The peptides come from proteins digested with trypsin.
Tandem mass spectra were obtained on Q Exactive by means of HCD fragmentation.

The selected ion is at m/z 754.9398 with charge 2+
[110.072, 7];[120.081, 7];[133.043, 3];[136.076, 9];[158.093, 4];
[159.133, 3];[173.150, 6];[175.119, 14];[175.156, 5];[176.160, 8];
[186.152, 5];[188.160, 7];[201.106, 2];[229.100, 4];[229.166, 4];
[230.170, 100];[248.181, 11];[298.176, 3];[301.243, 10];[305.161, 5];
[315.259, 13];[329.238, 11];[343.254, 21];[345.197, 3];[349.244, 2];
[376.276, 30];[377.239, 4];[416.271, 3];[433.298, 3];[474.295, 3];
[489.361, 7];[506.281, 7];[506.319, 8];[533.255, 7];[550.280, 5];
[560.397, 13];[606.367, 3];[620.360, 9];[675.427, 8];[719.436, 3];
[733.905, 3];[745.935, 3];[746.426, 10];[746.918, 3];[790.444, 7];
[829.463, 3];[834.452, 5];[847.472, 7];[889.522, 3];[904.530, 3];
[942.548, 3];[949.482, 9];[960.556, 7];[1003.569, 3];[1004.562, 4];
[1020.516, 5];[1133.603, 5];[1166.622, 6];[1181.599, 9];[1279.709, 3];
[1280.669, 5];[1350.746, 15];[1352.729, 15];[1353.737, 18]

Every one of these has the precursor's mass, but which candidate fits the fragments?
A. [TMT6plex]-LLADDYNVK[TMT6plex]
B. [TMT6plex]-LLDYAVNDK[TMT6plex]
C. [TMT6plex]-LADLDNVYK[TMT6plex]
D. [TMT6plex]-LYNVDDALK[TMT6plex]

(D)

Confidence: 99%
Fragment annotation:
136.076: imm(Y)
230.170: cleaved tag
315.259: a(1)
343.254: b(1)
376.276: y(1)
489.361: y(2)
506.319: b(2)
560.397: y(3)
620.360: b(3)
675.427: y(4)
719.436: b(4)
745.935: prec-H2O++
746.426: prec-NH3++
790.444: y(5)
834.452: b(5)
889.522: y(6)
949.482: b(6)
1003.569: y(7)
1020.516: b(7)
1133.603: b(8)
1166.622: y(8)
Likely co-fragmented peptide: [TMT6plex]-VSTQTTLPMFR (2+), giving y(1) 175.119, b(2) 416.271, y(4) 550.280, b(6) 847.472, b(7) 960.556, y(10) 1181.599